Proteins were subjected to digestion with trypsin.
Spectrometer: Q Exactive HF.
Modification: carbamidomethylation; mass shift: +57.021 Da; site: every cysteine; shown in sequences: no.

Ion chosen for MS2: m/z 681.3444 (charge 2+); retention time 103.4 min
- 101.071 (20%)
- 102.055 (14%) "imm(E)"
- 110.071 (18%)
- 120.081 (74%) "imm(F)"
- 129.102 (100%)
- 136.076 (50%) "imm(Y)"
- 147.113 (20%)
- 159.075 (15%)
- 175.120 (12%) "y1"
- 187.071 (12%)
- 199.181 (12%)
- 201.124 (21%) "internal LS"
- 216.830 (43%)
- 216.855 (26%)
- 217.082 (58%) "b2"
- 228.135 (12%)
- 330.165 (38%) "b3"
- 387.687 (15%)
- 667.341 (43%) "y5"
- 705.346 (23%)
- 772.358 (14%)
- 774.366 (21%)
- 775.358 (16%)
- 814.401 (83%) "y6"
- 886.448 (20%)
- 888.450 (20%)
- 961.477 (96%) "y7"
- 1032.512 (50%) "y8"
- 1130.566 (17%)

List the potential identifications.
TDLAFFLSEYR
Posterior probability: 90%
Other possibilities: none

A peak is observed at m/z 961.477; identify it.
m/z 961.477 is due to y7, that is, the last 7 residues (FFLSEYR), charge 1+.

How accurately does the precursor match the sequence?
Calc. m/z 681.3404, error +5.8 ppm.

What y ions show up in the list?
y1, y5, y6, y7 and y8.

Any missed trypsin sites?
Zero missed sites.